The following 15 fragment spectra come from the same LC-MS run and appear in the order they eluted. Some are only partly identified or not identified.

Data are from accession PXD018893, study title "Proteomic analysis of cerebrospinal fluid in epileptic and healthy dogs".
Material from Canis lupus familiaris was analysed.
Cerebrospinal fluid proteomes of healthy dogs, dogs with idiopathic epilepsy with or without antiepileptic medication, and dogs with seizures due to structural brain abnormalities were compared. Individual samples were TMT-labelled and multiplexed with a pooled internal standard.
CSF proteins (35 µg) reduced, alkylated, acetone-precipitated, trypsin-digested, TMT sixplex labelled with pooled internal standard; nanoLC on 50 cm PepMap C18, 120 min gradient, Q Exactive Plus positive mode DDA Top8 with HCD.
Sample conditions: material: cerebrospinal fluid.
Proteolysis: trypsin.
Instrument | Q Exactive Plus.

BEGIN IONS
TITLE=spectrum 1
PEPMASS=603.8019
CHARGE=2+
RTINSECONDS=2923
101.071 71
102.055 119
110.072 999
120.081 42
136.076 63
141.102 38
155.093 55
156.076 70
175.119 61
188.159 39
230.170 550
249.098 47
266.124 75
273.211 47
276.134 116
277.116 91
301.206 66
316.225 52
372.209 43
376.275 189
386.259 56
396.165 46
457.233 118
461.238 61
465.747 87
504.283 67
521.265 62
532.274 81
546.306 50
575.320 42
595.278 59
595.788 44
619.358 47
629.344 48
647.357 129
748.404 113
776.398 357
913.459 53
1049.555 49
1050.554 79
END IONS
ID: [TMT6plex]-ATSGTEHQF
Assignment confidence: 0.98
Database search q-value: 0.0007
Protein's organism: Canis lupus
Observed mass: 1205.589 Da
Specificity: one end was not made by the enzyme
Annotated peaks:
101.071: imm(Q)
102.055: imm(E)
110.072: imm(H)
120.081: imm(F)
230.170: tag ion
266.124: int HQ
273.211: a1
276.134: y2-18
277.116: y2-17
301.206: b1
457.233: b7^2+
521.265: b8^2+
546.306: b4
619.358: a5
629.344: b5-18
647.357: b5
748.404: a6
776.398: b6
913.459: b7

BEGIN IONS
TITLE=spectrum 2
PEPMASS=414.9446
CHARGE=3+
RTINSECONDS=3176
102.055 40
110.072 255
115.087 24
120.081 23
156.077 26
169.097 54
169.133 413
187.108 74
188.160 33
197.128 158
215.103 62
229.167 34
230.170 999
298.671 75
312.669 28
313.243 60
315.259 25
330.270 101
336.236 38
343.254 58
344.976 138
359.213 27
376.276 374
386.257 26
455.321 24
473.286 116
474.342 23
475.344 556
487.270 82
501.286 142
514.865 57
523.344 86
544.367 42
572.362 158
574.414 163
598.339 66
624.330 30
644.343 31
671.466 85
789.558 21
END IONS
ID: VDK[TMT6plex]PVVK[TMT6plex]
Assignment confidence: 0.99
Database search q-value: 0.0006
Observed mass: 1241.812 Da
Annotated peaks:
187.108: a2
215.103: b2
230.170: tag ion
336.236: y4^2+
376.276: y1
475.344: y2
514.865: y5^2+
544.367: a3
572.362: b3
574.414: y3
671.466: y4

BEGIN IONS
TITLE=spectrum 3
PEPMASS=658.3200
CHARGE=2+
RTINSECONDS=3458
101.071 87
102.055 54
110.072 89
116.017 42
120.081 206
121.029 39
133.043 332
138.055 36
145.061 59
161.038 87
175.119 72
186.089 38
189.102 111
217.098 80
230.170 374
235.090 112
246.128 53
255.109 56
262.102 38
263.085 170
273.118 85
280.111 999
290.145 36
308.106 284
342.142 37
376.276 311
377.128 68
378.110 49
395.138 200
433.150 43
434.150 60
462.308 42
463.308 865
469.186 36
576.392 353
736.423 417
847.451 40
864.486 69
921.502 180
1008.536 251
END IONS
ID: C[Carbamidomethyl]FSGQC[Carbamidomethyl]ISK[TMT6plex]
Assignment confidence: 0.99
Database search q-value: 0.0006
Observed mass: 1314.625 Da
Annotated peaks:
101.071: imm(Q)
120.081: imm(F)
133.043: a1
145.061: int SG
186.089: int GQ
230.170: tag ion
255.109: int SGQ-18
273.118: int SGQ
280.111: a2
308.106: b2
376.276: y1
377.128: b3-18
395.138: b3
433.150: int SGQC[Carbamidomethyl]
434.150: b4-18
463.308: y2
576.392: y3
736.423: y4
847.451: y5-17
864.486: y5
921.502: y6
1008.536: y7

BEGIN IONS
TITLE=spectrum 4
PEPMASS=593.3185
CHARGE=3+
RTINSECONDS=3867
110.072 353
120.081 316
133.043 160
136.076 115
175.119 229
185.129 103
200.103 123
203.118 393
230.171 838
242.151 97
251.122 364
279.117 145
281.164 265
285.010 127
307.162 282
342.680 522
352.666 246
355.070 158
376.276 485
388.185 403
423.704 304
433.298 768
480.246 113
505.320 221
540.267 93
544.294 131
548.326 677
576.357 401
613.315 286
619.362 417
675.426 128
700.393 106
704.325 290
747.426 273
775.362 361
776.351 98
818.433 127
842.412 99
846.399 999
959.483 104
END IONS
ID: [TMT6plex]-AENC[Carbamidomethyl]AALAGAAN[Deamidated]GK[TMT6plex] selected as M+1
Assignment confidence: 0.90
Protein's organism: Canis lupus
Observed mass: 1776.934 Da (M+1 peak)
Annotated peaks:
133.043: imm(C(cam))
200.103: int AGA
230.171: tag ion
242.151: int LAG
376.276: y1
433.298: y2
544.294: b3
548.326: y3
619.362: y4
704.325: b4
747.426: y6
775.362: b5
846.399: b6
959.483: b7

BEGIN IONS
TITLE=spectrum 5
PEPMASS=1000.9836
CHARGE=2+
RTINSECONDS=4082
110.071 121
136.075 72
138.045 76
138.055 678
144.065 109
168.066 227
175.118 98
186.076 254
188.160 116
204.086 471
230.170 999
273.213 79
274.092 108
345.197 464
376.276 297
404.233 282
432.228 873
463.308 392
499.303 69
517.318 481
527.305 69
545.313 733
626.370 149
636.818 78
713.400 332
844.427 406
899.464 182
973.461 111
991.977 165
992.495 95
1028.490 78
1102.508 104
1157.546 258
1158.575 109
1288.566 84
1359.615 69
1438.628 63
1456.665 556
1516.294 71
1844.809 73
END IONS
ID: [TMT6plex]-DSLPSDEEGESYSK[TMT6plex]
Assignment confidence: 0.90
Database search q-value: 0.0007
Observed mass: 1999.953 Da
Specificity: one end was not made by the enzyme
Annotated peaks:
136.075: imm(Y)
230.170: tag ion
345.197: b1
376.276: y1
404.233: a2
432.228: b2
463.308: y2
517.318: a3
527.305: b3-18
545.313: b3
626.370: y3
713.400: y4
844.427: b6
899.464: y6
973.461: b7
991.977: precursor-18^2+
1028.490: y7
1102.508: b8
1157.546: y8
1288.566: b10
1359.615: y10
1438.628: y11-18
1456.665: y11

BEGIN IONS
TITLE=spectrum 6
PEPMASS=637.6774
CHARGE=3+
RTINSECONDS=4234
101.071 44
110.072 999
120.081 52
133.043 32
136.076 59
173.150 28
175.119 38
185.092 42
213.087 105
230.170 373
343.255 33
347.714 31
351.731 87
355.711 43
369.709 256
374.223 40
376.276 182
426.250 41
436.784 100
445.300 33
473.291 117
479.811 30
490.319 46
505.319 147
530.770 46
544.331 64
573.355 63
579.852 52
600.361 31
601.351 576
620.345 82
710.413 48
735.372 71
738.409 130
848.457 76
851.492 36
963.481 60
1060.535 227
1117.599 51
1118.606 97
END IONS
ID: [TMT6plex]-GSVQHLPDLDDEK[TMT6plex]
Assignment confidence: 0.75
Observed mass: 1910.010 Da
Annotated peaks:
101.071: imm(Q)
110.072: imm(H)
185.092: int PD-28
213.087: int PD
230.170: tag ion
369.709: b5^2+
374.223: b2
376.276: y1
426.250: b6^2+
445.300: a3
473.291: b3
505.319: y2
530.770: y7^2+
573.355: a4
601.351: b4
620.345: y3
710.413: a5
735.372: y4
738.409: b5
848.457: y5
851.492: b6
963.481: y6
1060.535: y7

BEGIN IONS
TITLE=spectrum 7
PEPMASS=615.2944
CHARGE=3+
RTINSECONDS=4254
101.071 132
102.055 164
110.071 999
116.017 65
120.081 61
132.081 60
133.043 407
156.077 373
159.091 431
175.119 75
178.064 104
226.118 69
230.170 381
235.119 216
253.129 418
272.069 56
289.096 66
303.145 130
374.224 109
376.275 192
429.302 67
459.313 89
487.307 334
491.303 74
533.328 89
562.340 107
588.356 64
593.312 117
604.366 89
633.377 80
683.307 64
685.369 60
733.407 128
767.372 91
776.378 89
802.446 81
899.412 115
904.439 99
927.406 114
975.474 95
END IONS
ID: [TMT6plex]-SGLEC[Carbamidomethyl]QAWNSQTPH
Assignment confidence: 0.99
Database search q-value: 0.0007
Observed mass: 1842.861 Da
Specificity: one end was not made by the enzyme
Annotated peaks:
101.071: imm(Q)
102.055: imm(E)
110.071: imm(H)
133.043: imm(C(cam))
156.077: y1
159.091: imm(W)
230.170: tag ion
235.119: y2-18
253.129: y2
289.096: int C[Carbamidomethyl]Q
374.224: b2
459.313: a3
487.307: b3
683.307: y6
776.378: b5
904.439: b6
975.474: b7

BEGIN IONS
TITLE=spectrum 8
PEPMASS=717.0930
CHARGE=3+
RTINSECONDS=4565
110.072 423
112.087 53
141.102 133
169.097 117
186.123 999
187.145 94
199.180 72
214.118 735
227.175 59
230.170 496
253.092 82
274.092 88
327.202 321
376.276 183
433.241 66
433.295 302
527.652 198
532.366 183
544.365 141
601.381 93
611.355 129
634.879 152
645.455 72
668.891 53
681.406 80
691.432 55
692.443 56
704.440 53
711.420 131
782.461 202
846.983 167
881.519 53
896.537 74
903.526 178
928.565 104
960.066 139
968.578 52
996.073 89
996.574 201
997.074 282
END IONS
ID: NVLLEGVRPSRPDALVGK[TMT6plex]
Assignment confidence: 0.90
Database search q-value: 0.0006
Protein's organism: Canis lupus
Observed mass: 2148.257 Da
Annotated peaks:
112.087: imm(R-17)
186.123: a2
199.180: int LL-28
214.118: b2
227.175: int LL
230.170: tag ion
327.202: b3
376.276: y1
433.295: y2
532.366: y3
611.355: b11^2+
634.879: y10^2+
645.455: y4
711.420: precursor-17^3+
782.461: y13-17^2+
846.983: y14-17^2+
881.519: b8
903.526: y15-17^2+
928.565: y7
960.066: y16-17^2+
968.578: y16^2+

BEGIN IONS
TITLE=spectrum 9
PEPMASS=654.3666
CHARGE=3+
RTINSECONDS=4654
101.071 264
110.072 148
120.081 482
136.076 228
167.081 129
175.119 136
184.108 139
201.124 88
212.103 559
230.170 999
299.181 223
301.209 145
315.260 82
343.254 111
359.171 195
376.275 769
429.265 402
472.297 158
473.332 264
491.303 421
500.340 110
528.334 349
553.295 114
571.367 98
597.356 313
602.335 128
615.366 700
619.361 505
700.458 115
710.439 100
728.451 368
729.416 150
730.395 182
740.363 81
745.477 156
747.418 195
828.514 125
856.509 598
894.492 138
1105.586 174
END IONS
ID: [TMT6plex]-AQVSLQPNFQQDK[TMT6plex]
Assignment confidence: 0.99
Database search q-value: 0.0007
Observed mass: 1960.078 Da
Specificity: one end was not made by the enzyme
Annotated peaks:
101.071: imm(Q)
120.081: imm(F)
184.108: int PN-28
201.124: int SL
212.103: int PN
230.170: tag ion
301.209: b1
359.171: int PNF
376.275: y1
429.265: b2
491.303: y2
500.340: a3
528.334: b3
553.295: y7^2+
597.356: b4-18
602.335: y3-17
615.366: b4
619.361: y3
700.458: a5
710.439: b5-18
728.451: b5
729.416: y4-18
730.395: y4-17
747.418: y4
828.514: a6
856.509: b6
894.492: y5
1105.586: y7

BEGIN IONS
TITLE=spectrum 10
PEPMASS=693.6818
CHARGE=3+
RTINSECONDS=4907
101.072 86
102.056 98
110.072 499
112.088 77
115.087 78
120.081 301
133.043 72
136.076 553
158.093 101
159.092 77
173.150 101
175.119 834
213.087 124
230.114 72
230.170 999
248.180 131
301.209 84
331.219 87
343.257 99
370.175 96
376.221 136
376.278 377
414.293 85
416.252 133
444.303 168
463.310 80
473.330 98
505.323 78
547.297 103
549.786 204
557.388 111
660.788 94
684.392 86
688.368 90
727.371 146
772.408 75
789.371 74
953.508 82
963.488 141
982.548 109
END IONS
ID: no reliable match
Observed mass: 2078.024 Da

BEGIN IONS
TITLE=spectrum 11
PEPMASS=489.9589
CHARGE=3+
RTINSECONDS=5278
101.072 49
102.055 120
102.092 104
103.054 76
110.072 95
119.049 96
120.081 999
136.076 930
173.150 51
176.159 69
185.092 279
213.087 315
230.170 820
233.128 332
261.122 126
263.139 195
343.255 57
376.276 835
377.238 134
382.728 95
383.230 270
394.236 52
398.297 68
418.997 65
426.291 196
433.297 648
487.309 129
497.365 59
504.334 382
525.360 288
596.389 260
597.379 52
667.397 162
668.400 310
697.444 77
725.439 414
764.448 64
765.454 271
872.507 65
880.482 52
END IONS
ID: [TMT6plex]-PVVAEFYGK[TMT6plex]
Assignment confidence: 0.99
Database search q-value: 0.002
Observed mass: 1466.855 Da
Annotated peaks:
102.055: imm(E)
120.081: imm(F)
136.076: imm(Y)
230.170: tag ion
376.276: y1
398.297: a2
426.291: b2
433.297: y2
497.365: a3
525.360: b3
697.444: a5
725.439: b5
872.507: b6

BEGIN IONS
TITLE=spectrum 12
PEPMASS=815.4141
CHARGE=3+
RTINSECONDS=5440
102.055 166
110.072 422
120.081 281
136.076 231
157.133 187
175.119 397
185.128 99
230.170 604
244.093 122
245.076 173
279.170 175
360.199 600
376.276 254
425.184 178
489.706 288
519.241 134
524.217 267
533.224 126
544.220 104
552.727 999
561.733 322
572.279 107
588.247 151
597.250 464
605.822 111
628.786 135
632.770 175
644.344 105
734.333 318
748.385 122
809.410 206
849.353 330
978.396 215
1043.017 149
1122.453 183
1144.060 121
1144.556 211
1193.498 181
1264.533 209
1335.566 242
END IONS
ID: no confident match
Observed mass: 2443.220 Da

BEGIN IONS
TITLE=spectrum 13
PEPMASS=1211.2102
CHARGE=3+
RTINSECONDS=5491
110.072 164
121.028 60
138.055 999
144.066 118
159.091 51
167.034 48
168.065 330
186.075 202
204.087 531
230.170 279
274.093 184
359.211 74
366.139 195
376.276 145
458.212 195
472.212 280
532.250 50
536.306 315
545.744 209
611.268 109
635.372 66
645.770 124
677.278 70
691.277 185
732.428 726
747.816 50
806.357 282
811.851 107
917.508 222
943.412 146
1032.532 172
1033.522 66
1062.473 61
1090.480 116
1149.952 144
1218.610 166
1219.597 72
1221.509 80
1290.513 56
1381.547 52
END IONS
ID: [TMT6plex]-EATC[Carbamidomethyl]DHFMC[Carbamidomethyl]LQQGSEC[Carbamidomethyl]DIWDGQPVC[Carbamidomethyl]K[TMT6plex] selected as M+2
Assignment confidence: 0.99
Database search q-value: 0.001
Protein's organism: Canis lupus
Observed mass: 3630.609 Da (M+2 peak)
Annotated peaks:
110.072: imm(H)
159.091: imm(W)
230.170: tag ion
359.211: b1
376.276: y1
472.212: b6^2+
536.306: y2
545.744: b7^2+
611.268: b8^2+
635.372: y3
691.277: b9^2+
732.428: y4
747.816: b10^2+
806.357: b5
811.851: b11^2+
917.508: y6
943.412: b6
1032.532: y7
1090.480: b7
1149.952: b17^2+
1218.610: y8
1221.509: b8
1290.513: b19-18^2+
1381.547: b9

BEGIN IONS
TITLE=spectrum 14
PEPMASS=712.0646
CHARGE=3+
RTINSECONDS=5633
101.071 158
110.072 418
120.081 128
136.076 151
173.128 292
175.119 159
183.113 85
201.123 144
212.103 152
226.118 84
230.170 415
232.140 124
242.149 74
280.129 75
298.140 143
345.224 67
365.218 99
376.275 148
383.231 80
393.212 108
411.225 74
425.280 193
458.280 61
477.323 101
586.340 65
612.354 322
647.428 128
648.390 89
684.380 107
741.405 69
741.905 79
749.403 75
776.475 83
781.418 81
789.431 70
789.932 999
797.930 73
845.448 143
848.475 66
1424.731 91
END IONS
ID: [TMT6plex]-NLEYVATSIHEAVTK[TMT6plex] selected as M+1
Assignment confidence: 0.75
Observed mass: 2133.172 Da (M+1 peak)
Annotated peaks:
110.072: imm(H)
136.076: imm(Y)
230.170: tag ion
376.275: y1
477.323: y2
586.340: b3
647.428: y4
749.403: b4
776.475: y5
848.475: b5

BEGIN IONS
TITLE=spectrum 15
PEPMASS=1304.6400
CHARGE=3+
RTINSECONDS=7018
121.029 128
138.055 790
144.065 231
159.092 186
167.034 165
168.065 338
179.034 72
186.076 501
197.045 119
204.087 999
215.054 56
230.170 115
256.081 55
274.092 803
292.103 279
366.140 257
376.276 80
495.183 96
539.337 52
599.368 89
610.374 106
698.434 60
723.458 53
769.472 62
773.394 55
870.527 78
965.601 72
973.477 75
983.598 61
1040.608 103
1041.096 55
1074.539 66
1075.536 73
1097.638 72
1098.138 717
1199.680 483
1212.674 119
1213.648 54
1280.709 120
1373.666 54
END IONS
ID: [TMT6plex]-QSAGAEAETWLGLNDMAAEGAWVDMTGGHIAYK[TMT6plex] selected as M+3
Assignment confidence: 0.85
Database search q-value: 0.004
Protein's organism: Canis lupus
Observed mass: 3910.898 Da (M+3 peak)
Annotated peaks:
159.092: imm(W)
230.170: tag ion
376.276: y1
539.337: y2
610.374: y3
723.458: y4
773.394: b6
973.477: b8